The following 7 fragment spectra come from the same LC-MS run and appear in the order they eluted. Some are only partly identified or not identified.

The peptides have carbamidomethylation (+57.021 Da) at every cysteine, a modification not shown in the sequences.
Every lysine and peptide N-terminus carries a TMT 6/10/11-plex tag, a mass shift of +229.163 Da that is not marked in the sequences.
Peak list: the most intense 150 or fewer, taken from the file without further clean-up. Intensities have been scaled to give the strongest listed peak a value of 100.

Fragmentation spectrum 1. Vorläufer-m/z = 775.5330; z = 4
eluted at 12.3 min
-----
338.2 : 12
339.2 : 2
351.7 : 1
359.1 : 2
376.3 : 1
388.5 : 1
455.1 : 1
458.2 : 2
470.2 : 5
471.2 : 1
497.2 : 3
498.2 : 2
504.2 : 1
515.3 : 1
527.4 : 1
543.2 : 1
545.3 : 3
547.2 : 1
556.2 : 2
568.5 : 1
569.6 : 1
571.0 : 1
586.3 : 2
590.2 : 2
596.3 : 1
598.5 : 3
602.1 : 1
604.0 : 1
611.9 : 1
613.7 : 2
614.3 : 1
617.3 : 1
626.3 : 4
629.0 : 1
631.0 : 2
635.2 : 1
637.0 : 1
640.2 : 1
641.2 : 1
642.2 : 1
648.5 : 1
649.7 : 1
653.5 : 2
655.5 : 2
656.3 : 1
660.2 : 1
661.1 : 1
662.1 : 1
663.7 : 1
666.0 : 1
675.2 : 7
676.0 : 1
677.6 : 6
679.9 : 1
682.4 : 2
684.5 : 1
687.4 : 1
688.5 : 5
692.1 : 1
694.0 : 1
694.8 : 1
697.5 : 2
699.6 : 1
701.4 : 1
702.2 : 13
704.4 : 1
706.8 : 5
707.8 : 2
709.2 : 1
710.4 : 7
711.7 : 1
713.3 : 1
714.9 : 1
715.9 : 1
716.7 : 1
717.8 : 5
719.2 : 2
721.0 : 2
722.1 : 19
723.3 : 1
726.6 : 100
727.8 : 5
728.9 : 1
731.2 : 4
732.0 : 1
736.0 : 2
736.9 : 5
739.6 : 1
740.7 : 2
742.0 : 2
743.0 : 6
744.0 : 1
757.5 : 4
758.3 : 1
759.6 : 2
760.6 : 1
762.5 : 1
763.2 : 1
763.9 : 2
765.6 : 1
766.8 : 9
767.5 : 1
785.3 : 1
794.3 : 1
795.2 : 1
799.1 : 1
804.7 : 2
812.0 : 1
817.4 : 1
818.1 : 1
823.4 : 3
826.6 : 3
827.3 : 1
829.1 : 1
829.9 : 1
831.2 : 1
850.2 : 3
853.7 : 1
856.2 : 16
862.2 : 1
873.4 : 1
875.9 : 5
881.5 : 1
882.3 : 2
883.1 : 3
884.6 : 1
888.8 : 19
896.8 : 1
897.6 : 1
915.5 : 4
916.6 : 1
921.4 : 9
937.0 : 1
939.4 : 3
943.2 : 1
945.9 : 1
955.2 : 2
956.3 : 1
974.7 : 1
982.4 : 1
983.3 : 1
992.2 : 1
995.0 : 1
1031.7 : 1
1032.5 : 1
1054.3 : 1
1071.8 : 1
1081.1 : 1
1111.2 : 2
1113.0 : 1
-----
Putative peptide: RNS(+79.97)DRS(+79.97)EDGYHS(+79.97)DGDYGEHDYR (moderate)
Assignments: 888.8 b12-H3PO4^2+ or b20-H3PO4^3+, 702.2 y5-NH3, 338.2 y2, 875.9 y14^2+, 626.3 b8-H3PO4^2+, 939.4 y7, 697.5 y11^2+

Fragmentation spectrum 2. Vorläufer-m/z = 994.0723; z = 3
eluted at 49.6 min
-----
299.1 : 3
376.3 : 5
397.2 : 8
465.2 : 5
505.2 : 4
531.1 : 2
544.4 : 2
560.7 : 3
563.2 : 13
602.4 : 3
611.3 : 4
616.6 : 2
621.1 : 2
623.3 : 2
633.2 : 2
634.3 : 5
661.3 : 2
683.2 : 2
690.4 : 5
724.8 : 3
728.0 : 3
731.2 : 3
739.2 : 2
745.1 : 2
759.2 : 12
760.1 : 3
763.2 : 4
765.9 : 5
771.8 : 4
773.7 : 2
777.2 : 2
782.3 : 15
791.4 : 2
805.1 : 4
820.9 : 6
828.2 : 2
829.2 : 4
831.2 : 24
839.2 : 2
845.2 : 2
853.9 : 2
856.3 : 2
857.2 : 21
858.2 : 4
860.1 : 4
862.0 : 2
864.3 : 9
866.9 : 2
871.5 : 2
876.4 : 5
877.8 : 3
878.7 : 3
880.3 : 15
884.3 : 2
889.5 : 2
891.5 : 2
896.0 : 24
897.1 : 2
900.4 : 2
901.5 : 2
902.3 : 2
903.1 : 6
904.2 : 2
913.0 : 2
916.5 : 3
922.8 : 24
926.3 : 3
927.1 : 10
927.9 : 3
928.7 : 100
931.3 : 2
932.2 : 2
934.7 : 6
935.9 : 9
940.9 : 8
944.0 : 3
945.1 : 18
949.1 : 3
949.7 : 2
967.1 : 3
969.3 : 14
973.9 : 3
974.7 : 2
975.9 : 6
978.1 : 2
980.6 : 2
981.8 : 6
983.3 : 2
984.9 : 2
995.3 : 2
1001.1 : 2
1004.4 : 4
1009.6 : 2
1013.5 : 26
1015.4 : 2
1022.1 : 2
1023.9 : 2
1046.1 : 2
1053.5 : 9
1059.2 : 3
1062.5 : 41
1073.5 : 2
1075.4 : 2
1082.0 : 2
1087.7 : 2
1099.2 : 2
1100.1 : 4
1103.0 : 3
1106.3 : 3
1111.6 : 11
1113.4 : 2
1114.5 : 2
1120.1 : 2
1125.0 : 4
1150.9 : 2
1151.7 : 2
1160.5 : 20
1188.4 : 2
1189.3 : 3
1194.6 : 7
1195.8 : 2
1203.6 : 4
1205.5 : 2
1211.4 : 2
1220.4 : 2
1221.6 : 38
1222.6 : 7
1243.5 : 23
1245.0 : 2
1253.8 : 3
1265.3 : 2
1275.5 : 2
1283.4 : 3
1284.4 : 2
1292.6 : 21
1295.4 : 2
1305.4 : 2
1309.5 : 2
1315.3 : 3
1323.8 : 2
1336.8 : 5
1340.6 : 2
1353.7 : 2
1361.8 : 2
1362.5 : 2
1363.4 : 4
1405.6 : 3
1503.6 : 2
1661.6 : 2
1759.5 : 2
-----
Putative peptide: S(+79.97)PS(+79.97)PVPQEEHS(+79.97)DPEMTEEEK (very high)
Assignments: 928.7 b13^2+, 1062.5 y15^2+, 1221.6 y8, 1013.5 y15-H3PO4^2+, 831.2 b12-H3PO4^2+, 1243.5 y19-H3PO4^2+, 1292.6 y19^2+, 857.2 b5, 1160.5 y17^2+, 880.3 b12^2+ or b13-H3PO4^2+, 563.2 b3-H3PO4, 759.2 b5-H3PO4, 1111.6 y17-H3PO4^2+, 864.3 y5, 1053.5 y15-H2O^2+, 940.9 y13-H2O^2+, 397.2 b1, 1222.6 y8 M+1, 820.9 y11^2+, 634.3 y3, 690.4 b10-H3PO4^2+, 376.3 y1, 505.2 y2, 1125.0 b17-H3PO4^2+, 771.8 y11-H3PO4^2+, 1203.6 y8-H2O, 858.2 b5 M+1, 1405.6 y10-H3PO4, 760.1 b5-H3PO4 M+1, 856.3 b6-H3PO4, 773.7 b11-H3PO4^2+, 1211.4 b8, 1759.5 b12, 661.3 b3, 739.2 b10^2+, 1340.6 b9, 1661.6 b12-H3PO4

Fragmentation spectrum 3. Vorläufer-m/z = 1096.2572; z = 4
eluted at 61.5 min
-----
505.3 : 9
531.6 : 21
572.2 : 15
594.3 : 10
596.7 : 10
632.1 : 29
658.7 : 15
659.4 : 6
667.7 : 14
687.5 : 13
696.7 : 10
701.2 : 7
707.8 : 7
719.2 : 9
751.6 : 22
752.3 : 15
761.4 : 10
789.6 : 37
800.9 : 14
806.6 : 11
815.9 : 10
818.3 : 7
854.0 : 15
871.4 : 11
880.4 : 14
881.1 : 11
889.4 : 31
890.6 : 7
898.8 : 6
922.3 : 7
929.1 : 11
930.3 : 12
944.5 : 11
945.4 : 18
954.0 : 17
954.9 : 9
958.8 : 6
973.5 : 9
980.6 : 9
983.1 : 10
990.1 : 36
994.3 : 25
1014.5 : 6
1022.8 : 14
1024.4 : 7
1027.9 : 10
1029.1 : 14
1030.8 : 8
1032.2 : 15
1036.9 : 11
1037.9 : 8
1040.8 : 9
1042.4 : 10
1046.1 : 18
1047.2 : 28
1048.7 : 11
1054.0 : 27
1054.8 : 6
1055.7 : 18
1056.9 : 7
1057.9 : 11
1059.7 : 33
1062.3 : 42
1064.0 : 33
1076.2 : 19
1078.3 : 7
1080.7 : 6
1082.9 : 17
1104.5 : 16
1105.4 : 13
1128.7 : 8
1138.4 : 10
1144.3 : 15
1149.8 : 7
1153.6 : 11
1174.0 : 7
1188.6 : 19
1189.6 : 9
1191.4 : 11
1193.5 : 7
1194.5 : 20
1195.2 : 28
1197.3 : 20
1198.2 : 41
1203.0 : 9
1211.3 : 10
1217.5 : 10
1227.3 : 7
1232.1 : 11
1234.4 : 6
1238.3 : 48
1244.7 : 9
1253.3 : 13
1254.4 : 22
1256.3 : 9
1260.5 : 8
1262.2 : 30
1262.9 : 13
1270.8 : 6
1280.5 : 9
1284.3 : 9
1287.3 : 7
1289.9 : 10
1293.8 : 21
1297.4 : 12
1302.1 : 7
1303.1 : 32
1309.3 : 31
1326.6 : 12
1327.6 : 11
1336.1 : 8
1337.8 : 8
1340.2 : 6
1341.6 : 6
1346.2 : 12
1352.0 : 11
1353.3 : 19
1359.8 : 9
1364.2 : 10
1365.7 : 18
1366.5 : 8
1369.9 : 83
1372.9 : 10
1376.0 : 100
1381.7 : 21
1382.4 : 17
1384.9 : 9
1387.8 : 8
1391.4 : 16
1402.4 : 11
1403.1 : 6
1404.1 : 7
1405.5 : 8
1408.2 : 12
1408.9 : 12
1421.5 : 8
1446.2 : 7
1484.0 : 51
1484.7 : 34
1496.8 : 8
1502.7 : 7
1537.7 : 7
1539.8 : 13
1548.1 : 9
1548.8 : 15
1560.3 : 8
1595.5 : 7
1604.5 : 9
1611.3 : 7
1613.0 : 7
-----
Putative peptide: EGS(+79.97)SEKEEGEQEEGETEAEAEGEEAEAKEEK isolated at M+2 (low); alternatively EGSS(+79.97)EKEEGEQEEGETEAEAEGEEAEAKEEK isolated at M+2 (low)
The fragments leave the site open.
Assignments (first sequence): 1484.0 y23^2+, 1062.3 y5, 789.6 y10^2+, 1303.1 b30-H3PO4^3+, 889.4 y12^2+, 1262.2 y19^2+, 1054.0 y15^2+, 1381.7 b22-H3PO4^2+ or y21-H2O^2+, 1353.3 b21-H3PO4^2+, 1104.5 y16^2+, 572.2 b4-H3PO4, 800.9 b10^2+, 1253.3 b19-H3PO4^2+ or y19-H2O^2+, 1262.9 y7, 1326.6 y20^2+, 1402.4 b21^2+, 594.3 b7-H3PO4^2+, 505.3 y2, 1548.1 y24^2+, 1337.8 b20^2+, 1613.0 y25^2+, 701.2 b5-H3PO4, 1302.1 b19^2+

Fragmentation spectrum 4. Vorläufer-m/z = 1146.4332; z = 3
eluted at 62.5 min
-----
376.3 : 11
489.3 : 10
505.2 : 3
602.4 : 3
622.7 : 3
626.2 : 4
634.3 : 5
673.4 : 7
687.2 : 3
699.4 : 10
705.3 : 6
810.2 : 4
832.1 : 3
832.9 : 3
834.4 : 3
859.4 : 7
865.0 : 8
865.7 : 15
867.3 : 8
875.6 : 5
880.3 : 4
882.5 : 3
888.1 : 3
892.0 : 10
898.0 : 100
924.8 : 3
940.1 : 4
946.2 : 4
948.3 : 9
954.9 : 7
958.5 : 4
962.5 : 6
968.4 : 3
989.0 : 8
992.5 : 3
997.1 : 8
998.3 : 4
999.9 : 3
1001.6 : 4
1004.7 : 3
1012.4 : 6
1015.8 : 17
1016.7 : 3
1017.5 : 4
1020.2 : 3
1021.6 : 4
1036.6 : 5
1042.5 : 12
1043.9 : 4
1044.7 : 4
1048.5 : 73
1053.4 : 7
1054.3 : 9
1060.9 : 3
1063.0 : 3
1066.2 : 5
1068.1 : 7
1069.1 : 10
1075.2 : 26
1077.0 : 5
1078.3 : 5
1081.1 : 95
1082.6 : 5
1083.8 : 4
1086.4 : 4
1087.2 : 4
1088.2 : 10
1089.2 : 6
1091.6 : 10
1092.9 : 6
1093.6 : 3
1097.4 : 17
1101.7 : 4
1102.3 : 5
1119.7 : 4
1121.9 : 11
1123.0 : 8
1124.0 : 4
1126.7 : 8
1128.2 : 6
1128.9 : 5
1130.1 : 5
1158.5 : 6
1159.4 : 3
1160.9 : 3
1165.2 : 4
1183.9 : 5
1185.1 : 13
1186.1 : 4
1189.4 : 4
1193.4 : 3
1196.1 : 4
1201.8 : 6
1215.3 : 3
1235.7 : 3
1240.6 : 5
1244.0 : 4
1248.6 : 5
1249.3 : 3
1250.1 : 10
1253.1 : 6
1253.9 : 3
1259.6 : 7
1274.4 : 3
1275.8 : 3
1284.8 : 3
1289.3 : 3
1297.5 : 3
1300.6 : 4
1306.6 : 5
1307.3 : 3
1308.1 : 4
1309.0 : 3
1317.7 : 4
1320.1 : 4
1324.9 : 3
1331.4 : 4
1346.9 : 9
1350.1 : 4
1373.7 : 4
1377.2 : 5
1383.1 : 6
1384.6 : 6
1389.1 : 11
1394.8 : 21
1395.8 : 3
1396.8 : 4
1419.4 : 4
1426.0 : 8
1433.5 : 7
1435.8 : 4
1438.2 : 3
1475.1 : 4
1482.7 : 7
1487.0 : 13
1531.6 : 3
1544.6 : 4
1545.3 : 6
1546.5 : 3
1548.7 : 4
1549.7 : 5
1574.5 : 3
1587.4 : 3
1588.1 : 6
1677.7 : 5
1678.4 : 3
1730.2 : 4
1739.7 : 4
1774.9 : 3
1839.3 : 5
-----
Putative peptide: EDS(+79.97)T(+79.97)S(+79.97)ES(+79.97)EDDSRDESQESSDALLK (high)
Assignments: 898.0 y14^2+, 376.3 y1, 489.3 y2, 1091.6 y8, 1426.0 b22-H3PO4^2+, 673.4 y4, 962.5 y7, 1306.6 y10, 875.6 y6, 1189.4 b17-H3PO4^2+, 1435.8 y11, 1017.5 b14-H3PO4^2+, 1020.2 b6-H3PO4, 1060.9 b15-H3PO4^2+, 602.4 y3

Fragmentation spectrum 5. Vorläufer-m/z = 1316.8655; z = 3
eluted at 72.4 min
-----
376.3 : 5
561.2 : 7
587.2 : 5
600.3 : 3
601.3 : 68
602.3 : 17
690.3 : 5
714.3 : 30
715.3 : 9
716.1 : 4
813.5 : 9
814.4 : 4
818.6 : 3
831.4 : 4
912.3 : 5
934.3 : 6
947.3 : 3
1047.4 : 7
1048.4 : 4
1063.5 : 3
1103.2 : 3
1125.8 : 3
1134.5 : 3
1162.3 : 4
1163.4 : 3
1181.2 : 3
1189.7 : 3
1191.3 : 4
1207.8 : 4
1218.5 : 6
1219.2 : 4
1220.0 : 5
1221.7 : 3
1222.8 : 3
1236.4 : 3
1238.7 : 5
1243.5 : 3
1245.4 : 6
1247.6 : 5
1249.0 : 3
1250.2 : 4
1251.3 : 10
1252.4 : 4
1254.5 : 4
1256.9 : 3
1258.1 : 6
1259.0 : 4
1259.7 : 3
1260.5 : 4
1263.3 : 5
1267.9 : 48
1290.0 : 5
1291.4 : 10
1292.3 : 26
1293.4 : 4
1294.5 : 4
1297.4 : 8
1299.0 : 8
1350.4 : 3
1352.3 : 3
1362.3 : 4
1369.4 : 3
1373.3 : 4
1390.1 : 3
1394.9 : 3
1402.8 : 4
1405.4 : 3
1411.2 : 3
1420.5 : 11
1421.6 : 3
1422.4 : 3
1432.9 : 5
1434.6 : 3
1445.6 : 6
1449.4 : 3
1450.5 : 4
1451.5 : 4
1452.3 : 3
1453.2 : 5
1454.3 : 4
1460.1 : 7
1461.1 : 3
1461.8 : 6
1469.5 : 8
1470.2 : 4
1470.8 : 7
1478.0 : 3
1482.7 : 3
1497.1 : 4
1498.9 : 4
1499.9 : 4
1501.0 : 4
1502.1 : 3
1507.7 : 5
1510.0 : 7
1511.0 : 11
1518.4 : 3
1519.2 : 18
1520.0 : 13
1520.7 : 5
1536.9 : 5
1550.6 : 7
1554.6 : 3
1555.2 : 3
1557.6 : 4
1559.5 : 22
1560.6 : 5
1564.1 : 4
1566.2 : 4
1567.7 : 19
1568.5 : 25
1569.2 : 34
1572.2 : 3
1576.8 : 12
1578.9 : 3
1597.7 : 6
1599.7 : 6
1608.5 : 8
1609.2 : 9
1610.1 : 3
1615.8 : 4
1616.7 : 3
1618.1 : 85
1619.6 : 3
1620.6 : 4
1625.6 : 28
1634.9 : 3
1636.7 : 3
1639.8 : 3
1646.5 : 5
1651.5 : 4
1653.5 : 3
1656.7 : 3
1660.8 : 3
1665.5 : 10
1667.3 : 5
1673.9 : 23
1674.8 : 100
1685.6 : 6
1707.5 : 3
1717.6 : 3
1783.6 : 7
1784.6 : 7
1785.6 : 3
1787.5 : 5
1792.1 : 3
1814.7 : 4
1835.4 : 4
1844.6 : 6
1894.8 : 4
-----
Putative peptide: EVEEDSEDEEM(+15.99)SEDEEDDS(+79.97)S(+79.97)GEEVVIPQK isolated at M+1 (very low); alternatively EVEEDSEDEEM(+15.99)S(+79.97)EDEEDDSS(+79.97)GEEVVIPQK isolated at M+1 (very low); alternatively EVEEDSEDEEM(+15.99)S(+79.97)EDEEDDS(+79.97)SGEEVVIPQK isolated at M+1 (very low)
The fragments leave the site open.
Assignments (first sequence): 601.3 y3, 714.3 y4, 1673.9 b26^2+ or b27-H3PO4^2+, 1567.7 y25-H3PO4^2+ or b24^2+, 1519.2 b24-H3PO4^2+, 602.3 y3 M+1, 1420.5 b10, 1665.5 b26-H2O^2+ or b26-NH3^2+, 1291.4 b9, 715.3 y4 M+1, 813.5 y5, 1608.5 b25-H2O^2+, 1784.6 b13 M+1, 1047.4 b7, 1783.6 b13, 587.2 b3, 814.4 y5 M+1, 831.4 b5, 1162.3 b8, 1048.4 b7 M+1, 1421.6 b10 M+1, 1163.4 b8 M+1

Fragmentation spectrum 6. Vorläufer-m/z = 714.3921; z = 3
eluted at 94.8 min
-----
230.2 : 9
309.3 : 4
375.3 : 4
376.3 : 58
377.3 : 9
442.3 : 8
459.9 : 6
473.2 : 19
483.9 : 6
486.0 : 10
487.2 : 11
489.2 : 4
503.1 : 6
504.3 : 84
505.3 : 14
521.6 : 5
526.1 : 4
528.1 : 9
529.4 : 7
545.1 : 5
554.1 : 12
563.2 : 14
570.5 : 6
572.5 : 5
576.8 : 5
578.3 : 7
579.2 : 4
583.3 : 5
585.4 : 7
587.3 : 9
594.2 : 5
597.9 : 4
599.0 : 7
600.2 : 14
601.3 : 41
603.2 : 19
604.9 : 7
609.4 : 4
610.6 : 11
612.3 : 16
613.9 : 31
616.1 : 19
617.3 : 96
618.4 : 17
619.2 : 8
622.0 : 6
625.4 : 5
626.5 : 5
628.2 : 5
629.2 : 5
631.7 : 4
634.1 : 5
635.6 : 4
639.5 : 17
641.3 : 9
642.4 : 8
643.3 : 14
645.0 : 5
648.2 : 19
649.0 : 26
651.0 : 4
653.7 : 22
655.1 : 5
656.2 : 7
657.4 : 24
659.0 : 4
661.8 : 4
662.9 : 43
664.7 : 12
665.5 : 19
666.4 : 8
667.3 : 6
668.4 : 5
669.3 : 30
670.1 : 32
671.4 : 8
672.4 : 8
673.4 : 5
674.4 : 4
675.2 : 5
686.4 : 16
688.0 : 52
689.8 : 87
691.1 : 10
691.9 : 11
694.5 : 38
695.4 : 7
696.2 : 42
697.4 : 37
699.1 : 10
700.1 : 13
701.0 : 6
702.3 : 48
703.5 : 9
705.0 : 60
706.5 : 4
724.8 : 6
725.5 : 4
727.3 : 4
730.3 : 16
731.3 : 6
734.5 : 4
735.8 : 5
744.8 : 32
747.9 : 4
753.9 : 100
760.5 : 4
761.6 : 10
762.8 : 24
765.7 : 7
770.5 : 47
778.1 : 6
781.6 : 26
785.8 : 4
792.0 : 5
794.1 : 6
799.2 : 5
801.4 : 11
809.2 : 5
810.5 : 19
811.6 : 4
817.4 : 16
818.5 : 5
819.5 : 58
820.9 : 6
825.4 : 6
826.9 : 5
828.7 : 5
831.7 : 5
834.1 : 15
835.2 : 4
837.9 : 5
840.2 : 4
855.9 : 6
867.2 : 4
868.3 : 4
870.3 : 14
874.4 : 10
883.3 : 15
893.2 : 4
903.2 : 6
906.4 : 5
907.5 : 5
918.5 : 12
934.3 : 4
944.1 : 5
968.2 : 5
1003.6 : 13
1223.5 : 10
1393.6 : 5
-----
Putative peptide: VLSAGSGS(+79.97)PSATSILQK (high); alternatively VLSAGS(+79.97)GSPSATSILQK (very low)
The fragments leave the site open.
Assignments (first sequence): 753.9 b14-H2O^2+, 617.3 y3, 504.3 y2, 819.5 b15^2+, 376.3 y1, 770.5 b15-H3PO4^2+, 662.9 b12^2+, 613.9 b12-H3PO4^2+, 657.4 b5 or b13-H3PO4^2+, 810.5 b15-H2O^2+, 618.4 y3 M+1, 639.5 b5-H2O, 817.4 y5, 730.3 y4, 612.3 b11^2+, 505.3 y2 M+1, 563.2 b11-H3PO4^2+, 918.5 y6, 487.2 y2-NH3, 801.4 b7, 874.4 b16-H2O^2+, 1223.5 b11, 528.1 b10-H3PO4^2+, 377.3 y1 M+1, 587.3 y9^2+, 442.3 b2, 529.4 b3, 731.3 y4 M+1, 818.5 y5 M+1

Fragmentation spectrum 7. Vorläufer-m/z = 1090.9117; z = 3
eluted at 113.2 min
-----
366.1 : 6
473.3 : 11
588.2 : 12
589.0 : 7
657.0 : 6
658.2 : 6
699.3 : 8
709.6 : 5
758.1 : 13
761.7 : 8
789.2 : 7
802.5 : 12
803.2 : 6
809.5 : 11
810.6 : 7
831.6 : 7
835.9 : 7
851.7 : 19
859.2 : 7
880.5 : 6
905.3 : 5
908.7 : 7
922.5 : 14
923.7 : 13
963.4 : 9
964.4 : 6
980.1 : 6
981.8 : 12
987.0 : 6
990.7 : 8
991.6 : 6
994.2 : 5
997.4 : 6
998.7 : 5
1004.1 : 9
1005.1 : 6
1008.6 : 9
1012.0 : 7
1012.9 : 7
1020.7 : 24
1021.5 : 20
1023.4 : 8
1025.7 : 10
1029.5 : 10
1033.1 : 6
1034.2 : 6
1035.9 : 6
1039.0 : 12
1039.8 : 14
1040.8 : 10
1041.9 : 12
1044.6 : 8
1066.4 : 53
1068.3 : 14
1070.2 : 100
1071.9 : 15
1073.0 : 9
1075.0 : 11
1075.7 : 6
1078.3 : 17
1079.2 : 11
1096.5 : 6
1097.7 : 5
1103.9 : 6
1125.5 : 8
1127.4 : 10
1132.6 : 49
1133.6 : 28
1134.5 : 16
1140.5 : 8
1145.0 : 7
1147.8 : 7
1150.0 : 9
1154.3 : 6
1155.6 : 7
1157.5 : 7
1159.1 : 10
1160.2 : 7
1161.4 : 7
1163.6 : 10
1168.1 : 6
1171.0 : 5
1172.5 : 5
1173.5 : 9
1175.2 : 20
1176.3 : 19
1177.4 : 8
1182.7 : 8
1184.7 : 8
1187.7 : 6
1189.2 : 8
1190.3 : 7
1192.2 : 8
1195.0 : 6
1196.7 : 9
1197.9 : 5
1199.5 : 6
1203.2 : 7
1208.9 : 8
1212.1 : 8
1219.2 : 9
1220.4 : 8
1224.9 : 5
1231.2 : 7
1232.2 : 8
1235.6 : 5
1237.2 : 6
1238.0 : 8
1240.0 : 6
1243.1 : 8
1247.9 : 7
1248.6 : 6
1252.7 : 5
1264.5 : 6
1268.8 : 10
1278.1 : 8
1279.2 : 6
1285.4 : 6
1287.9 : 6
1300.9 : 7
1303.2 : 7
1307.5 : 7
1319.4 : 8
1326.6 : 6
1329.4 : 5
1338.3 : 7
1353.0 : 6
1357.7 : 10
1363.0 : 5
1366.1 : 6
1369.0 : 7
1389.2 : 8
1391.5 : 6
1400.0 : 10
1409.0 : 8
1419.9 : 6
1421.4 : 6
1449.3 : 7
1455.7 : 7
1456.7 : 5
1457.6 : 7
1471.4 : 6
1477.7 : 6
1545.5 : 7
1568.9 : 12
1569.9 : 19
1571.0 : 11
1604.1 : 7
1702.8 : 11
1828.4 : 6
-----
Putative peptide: HLLTDLPLPPELPGGDLSPPDS(+79.97)PEPK isolated at M+1 (high); alternatively HLLTDLPLPPELPGGDLS(+79.97)PPDSPEPK isolated at M+1 (very low)
The fragments leave the site open.
Assignments (first sequence): 1132.6 b8, 1133.6 b8 M+1, 1020.7 y18-H3PO4^2+ or y17^2+, 851.7 y14^2+, 1078.3 y7, 922.5 b6, 1568.9 b12, 1039.0 b18-H2O^2+, 588.2 y8^2+, 473.3 y2, 809.5 b5, 1079.2 y7 M+1, 963.4 y6-H2O or y16-H2O^2+, 699.3 y4, 1231.2 y21^2+, 810.6 b5 M+1, 1455.7 b11, 1326.6 b10, 1237.2 b22-H3PO4^2+, 1456.7 b11 M+1

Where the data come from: The sample comes from Homo sapiens. Experimental condition: strain: HEK293T; material: cells; extract: phosphopeptide enrichment (Fe-NTA); fraction: 1. Digestion protease: trypsin. Data were collected with CID fragmentation on Orbitrap Fusion Lumos. Expect fragment mass errors of up to 0.5 m/z.